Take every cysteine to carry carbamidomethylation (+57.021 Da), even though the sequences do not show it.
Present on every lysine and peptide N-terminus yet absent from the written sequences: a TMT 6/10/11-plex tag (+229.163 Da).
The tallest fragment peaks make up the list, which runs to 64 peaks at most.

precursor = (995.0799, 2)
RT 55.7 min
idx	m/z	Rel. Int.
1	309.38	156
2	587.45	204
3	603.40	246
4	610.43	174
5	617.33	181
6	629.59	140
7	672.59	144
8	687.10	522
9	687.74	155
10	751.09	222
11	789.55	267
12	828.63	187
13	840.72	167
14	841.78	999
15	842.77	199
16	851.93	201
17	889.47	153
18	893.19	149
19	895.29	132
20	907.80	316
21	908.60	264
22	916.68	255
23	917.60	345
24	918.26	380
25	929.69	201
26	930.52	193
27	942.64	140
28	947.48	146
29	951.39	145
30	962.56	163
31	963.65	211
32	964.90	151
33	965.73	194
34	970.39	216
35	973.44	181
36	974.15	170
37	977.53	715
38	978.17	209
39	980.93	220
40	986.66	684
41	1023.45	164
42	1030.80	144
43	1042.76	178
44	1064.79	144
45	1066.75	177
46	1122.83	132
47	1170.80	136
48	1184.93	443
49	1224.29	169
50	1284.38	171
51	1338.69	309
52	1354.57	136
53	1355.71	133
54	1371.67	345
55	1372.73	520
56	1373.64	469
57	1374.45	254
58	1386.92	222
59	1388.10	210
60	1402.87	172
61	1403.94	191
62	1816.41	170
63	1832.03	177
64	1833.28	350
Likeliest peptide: KLQTLQSENSNLR
Chance of being right: 0.99
Mods: only the fixed ones; Precursor mass error: +1.6 ppm; Bonds covered: 8 of 12; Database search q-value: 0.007; From protein: ARF GTPase-activating protein GIT2 (GIT2, Q14161); Location: 464-476; Protein's organism: Homo sapiens
Assignments:
| m/z | ion |
|---|---|
| 587.45 | b1 |
| 603.40 | y5 |
| 629.59 | b7²⁺ |
| 672.59 | a2 |
| 751.09 | b9²⁺ |
| 828.63 | b3 |
| 929.69 | b4 |
| 947.48 | y8 |
| 1042.76 | b5 |
| 1170.80 | b6 |
| 1386.92 | b8 |
| 1388.10 | b8 13C |
| 1402.87 | y12 |

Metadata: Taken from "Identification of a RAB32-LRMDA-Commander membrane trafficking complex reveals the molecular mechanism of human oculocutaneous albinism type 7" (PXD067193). Organism: Homo sapiens. Sample conditions: material: GFP-trap pulldown from cultured cells; treatment: GFP-trap pull-down; method: TMT 10plex, high-pH fractionated, SPS-MS3, Proteome Discoverer result file. Digestion enzyme: trypsin. The fragments were produced by CID. Fragment tolerance: 0.5 m/z.